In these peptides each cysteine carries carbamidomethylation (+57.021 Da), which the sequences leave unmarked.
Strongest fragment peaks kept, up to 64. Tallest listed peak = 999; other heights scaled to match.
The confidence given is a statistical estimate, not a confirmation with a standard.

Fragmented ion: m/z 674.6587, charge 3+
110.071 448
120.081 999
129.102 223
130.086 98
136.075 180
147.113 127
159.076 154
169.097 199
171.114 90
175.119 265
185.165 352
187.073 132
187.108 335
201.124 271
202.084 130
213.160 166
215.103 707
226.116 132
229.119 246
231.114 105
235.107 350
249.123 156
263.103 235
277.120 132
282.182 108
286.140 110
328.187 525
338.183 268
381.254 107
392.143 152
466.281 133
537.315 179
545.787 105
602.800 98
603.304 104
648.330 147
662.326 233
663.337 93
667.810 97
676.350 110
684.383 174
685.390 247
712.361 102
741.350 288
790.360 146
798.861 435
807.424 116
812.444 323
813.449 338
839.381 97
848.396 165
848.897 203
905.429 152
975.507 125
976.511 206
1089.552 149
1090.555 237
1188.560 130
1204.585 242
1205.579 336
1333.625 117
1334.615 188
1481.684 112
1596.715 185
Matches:
* VDLVDFEDNYQFAKYR, 99%
Modified residues: none | Molecular formula: C93H132N22O29 | Precursor mass error: +0.6 ppm | Matched intensity: 43% | Protein match: Ficolin-2 (FCN2, Q15485) | Organism: Homo sapiens | Observed mass: 2020.954 Da | Order not fixed by the main ion series: V1-D2, V4-F6
Labelled peaks:
mz,ion
175.119,y1
338.183,y2
466.281,y3
537.315,y4
684.383,y5
812.444,y6
975.507,y7
1089.552,y8
1204.585,y9
602.800,y9++
1333.625,y10
215.103,b2
328.187,b3
839.381,y13-NH3++
187.108,a2
392.143,internal DFE
120.081,immonium F
136.075,immonium Y
603.304,y9++ iso1
813.449,y6 iso1
1205.579,y9 iso1

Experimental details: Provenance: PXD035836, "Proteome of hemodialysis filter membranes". The sample originates from Homo sapiens. Experimental condition: material: hemodialysis membrane eluate; clinical group: end stage renal disease; treatment: hemodialysis; extract: chaotropic buffer elution; time: day 9; method: Orbitrap Exploris 480 with FAIMS. Cleaved with trypsin. Fragmentation by HCD.